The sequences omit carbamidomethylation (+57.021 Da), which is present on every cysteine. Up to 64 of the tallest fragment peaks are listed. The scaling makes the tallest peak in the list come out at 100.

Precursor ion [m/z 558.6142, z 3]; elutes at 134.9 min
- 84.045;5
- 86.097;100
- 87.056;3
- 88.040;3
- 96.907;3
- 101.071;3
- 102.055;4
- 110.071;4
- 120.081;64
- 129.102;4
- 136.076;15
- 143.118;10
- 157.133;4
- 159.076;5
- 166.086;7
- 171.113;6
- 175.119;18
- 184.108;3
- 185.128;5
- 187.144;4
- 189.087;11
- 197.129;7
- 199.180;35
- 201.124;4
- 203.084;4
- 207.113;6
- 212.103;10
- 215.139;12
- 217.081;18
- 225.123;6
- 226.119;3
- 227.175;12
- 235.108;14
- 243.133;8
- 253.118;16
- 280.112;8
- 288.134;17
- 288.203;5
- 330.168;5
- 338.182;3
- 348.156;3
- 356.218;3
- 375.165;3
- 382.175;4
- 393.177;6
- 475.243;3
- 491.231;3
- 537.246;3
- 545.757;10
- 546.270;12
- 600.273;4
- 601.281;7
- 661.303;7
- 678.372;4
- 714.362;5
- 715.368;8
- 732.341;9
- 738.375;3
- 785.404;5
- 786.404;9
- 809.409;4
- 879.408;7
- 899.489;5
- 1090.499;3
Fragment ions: 175.119 = y(1) +R; 338.182 = y(2) +Y; 475.243 = y(3) +H; 661.303 = y(5) +DA; 732.341 = y(6) +A; 879.408 = y(7) +F; 1090.499 = y(9) +PN; 545.757 = y(9)++; 227.175 = b(2) +II; 356.218 = b(3) +E; 537.246 = y(9)-NH3++; 199.180 = a(2); 184.108 = internal PN-CO; 212.103 = internal PN; 215.139 = internal IE-CO; 225.123 = internal IE-H2O; 243.133 = internal IE; 84.045 = imm E-H2O; 86.097 = imm L/I; 87.056 = imm N; 88.040 = imm D; 102.055 = imm E; 110.071 = imm H; 120.081 = imm F; 136.076 = imm Y
Candidate peptides:
  IIELDPNFADAHYR (99%)
PTMs: none
Elemental formula: C76H112N20O23
Matched intensity: 58%
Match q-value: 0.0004
Residues whose order the peaks leave open: L4-D5, P6-N7, D10-A11

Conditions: Taxonomy: Phormidium sp. OSCR. Stable isotope probing with 13C-bicarbonate combined with metaproteomics was used to follow carbon transfer from the cyanobacterium Candidatus Phormidium alkaliphilum to heterotrophic members of an alkaliphilic soda-lake consortium. Cultures from a stirred photobioreactor received 2% 13C bicarbonate under a 16:8 h light:dark cycle. Samples were taken initially and at the end of each day and night over two days. The sample: material: cell pellet; treatment: 13C-bicarbonate (2% 13C); setting: stirred photobioreactor, 16:8 h light:dark. Proteolytic enzyme: trypsin. Run on Q Exactive, fragmented with HCD.